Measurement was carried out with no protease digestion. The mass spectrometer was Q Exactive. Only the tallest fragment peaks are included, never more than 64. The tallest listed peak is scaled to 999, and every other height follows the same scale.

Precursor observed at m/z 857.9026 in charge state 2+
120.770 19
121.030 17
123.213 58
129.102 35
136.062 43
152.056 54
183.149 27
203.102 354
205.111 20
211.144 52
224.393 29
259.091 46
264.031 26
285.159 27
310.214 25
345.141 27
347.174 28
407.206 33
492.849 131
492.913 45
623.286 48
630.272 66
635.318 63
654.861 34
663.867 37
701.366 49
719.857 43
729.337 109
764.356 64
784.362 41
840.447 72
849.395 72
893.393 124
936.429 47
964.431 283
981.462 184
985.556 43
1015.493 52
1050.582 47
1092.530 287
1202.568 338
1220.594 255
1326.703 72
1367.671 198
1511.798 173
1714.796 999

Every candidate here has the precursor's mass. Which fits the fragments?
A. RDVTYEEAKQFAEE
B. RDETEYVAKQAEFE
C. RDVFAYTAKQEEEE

A = RDVTYEEAKQFAEE. Matched b and y ions stand at 9 for A, 5 for B and 2 for C.

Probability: 0.99
Ions assigned:
259.091,y2-18
347.174,internal-QFA
635.318,b5
719.857,b12^2+
764.356,b6
784.362,b13^2+
849.395,parent-17^2+
893.393,b7
964.431,b8
1092.530,b9
1202.568,b10-18
1220.594,b10
1367.671,b11
1714.796,parent